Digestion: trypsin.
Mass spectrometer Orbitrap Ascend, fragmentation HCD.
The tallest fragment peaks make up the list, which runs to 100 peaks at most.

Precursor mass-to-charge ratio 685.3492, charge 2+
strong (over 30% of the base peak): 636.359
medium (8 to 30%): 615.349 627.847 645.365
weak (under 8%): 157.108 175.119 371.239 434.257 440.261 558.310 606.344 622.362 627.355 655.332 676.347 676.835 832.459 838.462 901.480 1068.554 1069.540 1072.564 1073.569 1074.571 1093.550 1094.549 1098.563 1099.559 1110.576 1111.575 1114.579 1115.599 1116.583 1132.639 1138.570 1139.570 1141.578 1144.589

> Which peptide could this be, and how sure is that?
[TMTpro]-ENQRS[Phospho]PVR, near certain

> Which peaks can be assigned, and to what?
175.119: y_1
371.239: y_3
434.257: b_1
832.459: b_4
157.108: y_1-H2O
440.261: y_4-H3PO4
838.462: y_7-H3PO4
901.480: b_5-H3PO4
636.359: precursor-H3PO4++
676.835: precursor-NH3++

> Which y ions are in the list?
y1 and y3.

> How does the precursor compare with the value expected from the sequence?
Expected m/z 685.3491; deviation +0.2 ppm.